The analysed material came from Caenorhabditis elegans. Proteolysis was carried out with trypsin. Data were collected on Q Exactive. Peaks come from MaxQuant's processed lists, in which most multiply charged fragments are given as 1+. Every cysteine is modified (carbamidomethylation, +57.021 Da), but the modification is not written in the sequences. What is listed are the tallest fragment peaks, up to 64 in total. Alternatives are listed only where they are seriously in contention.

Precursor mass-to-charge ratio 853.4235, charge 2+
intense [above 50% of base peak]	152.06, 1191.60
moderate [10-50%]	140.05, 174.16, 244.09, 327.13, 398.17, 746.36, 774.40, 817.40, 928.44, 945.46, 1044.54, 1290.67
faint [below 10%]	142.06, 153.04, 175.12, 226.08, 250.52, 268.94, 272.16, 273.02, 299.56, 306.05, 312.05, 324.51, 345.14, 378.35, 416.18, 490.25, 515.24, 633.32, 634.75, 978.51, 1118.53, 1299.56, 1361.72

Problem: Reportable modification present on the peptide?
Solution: The answer is no.

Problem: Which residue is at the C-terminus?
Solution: K, that is, lysine.

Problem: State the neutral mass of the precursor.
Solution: The neutral mass is 1704.832 Da, from (m/z − 1.00728) × 2.

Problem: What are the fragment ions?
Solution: [(490.25, "y4"), (746.36, "y7"), (817.40, "y8"), (945.46, "y9"), (1044.54, "y10"), (1191.60, "y11"), (1290.67, "y12"), (1361.72, "y13"), (244.09, "b2"), (345.14, "b3"), (416.18, "b4"), (515.24, "b5"), (928.44, "y9-NH3"), (226.08, "b2-H2O"), (327.13, "b3-H2O"), (398.17, "b4-H2O"), (272.16, "int. TAV")]

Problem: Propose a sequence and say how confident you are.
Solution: DQTAVFVQAGAQDVEK
Reliability: almost certain, 99%
Close rivals: nothing close

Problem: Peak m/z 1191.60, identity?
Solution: m/z 1191.60, ion y11, the last 11 residues (FVQAGAQDVEK), charge 1+.